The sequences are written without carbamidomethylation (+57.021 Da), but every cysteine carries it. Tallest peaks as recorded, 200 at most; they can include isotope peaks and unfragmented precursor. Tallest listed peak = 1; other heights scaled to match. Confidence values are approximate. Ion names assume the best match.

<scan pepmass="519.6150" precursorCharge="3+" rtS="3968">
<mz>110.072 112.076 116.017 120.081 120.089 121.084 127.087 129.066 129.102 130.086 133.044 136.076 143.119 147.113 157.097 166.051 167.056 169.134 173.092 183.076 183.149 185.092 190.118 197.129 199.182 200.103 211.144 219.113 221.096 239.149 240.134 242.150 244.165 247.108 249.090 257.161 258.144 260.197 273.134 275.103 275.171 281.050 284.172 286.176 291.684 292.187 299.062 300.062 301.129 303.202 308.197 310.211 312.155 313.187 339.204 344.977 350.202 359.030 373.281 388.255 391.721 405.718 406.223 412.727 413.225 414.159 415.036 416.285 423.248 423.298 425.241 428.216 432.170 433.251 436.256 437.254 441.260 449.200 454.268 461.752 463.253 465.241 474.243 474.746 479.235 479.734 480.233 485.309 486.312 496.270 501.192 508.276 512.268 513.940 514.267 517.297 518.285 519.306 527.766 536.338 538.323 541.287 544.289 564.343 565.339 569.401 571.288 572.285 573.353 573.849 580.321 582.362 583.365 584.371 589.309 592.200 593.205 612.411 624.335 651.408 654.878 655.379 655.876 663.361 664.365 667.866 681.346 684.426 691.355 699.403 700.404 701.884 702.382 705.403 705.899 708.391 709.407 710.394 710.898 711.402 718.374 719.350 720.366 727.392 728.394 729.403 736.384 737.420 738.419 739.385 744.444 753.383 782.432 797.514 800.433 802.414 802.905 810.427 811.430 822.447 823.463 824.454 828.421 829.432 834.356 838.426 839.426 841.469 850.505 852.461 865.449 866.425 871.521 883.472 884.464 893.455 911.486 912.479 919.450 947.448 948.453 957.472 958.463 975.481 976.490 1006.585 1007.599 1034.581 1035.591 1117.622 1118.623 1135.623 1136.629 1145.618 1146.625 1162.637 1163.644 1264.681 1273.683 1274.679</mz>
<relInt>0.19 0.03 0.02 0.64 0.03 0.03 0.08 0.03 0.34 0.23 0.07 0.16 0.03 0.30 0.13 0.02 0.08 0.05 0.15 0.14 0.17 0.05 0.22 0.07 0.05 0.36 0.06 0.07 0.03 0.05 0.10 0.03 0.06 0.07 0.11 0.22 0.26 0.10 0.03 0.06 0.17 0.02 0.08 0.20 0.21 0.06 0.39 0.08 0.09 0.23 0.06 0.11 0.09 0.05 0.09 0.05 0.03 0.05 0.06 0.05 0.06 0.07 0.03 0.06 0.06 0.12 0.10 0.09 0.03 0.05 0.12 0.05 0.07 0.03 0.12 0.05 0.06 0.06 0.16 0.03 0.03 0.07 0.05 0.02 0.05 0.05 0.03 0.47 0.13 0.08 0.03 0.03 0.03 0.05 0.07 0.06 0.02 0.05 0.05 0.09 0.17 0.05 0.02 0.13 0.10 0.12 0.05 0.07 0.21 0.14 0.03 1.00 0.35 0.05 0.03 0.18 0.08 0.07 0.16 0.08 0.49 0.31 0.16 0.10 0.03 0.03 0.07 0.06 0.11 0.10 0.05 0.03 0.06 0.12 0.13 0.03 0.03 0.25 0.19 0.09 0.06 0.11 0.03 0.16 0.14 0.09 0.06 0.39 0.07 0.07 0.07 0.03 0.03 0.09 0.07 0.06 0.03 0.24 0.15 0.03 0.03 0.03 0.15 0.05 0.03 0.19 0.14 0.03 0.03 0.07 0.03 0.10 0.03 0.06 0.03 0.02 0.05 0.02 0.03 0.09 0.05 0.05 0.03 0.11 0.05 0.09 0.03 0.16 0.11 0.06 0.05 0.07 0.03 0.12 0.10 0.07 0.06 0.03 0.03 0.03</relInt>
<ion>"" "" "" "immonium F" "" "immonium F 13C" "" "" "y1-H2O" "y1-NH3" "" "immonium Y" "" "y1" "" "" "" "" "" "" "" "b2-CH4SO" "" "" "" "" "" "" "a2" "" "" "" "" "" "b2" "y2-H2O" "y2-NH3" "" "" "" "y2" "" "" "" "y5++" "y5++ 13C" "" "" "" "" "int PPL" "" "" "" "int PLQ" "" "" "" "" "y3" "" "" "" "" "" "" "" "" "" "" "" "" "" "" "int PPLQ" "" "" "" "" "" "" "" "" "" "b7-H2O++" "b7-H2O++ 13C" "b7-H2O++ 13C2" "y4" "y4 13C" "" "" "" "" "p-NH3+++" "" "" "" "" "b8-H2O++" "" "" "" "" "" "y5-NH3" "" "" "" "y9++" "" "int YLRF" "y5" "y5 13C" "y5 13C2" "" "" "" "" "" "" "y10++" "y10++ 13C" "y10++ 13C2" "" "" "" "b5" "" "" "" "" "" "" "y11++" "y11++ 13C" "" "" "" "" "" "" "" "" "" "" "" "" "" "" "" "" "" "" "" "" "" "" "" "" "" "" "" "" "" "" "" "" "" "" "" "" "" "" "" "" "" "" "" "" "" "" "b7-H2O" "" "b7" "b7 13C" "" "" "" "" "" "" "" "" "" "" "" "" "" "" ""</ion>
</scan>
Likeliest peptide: M[+15.9949]TYLRFFPPLQK
ID confidence: near certain, 99%
Formula: C75H113N17O17S | Monoisotopic mass: 1555.8221 Da | Precursor error: +0.7 ppm | Intensity explained: 36% | Bonds covered: 9 of 11 | Source protein: Zinc finger MYM-type protein 4 (ZMYM4, Q5VZL5) | Taxon: Homo sapiens

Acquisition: The sample comes from Homo sapiens. Experimental condition: strain: U2OS; treatment: hydroxyurea; time: 24 h; extract: His10-SUMO-2 conjugate purification (denaturing). Peptides were generated by digestion with trypsin. The fragments were produced by HCD.